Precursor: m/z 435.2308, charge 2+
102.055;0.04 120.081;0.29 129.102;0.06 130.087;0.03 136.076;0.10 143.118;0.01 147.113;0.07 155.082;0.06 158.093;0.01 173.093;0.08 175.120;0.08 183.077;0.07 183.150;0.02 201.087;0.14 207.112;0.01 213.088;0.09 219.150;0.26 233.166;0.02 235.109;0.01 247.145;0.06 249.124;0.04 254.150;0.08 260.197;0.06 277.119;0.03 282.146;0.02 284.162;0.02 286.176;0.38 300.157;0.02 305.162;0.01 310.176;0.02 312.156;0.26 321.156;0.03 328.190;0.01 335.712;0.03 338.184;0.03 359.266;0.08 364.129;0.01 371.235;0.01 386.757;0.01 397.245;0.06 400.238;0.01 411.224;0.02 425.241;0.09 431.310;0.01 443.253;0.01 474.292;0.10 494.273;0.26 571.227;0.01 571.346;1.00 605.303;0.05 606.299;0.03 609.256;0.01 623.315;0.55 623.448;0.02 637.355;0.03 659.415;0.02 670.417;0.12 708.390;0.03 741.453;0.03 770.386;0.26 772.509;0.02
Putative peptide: VFEGVYR, 99%
PTMs: none
Formula: C41H60N10O11
Precursor mass error: +3.2 ppm
Intensity explained: 39%
Source protein: UDP-N-acetyl-D-mannosamine dehydrogenase (MMP0353, Q6M0B8)
Residues: 214-220
Taxon: Methanococcus maripaludis
Matched peaks: 102.055 is immonium E, 120.081 is immonium F, 136.076 is immonium Y, 158.093 is y1-NH3, 175.120 is y1, 219.150 is a2, 247.145 is b2, 249.124 is internal-FE-CO, 277.119 is internal-FE, 321.156 is y2-NH3, 338.184 is y2, 494.273 is y4, 605.303 is y5-H2O, 623.315 is y5, 770.386 is y6
Further peaks fit a co-eluting peptide: EAVPDVIK [z=2] - 147.113 is y1, 201.087 is b2, 260.197 is y2, 300.157 is b3, 359.266 is y3, 474.292 is y4, 571.346 is y5, 670.417 is y6, 741.453 is y7

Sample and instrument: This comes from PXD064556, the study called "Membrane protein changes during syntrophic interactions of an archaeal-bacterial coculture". Species listed for the study: Nitratidesulfovibrio vulgaris str. Hildenborough and Methanococcus maripaludis S2. Experimental condition: treatment: monoculture; material: whole cells; medium: CCMA medium, anaerobic, 37 °C; time: stationary phase. Cleaved with trypsin. Precursors were fragmented using HCD; instrument: Orbitrap Exploris 480.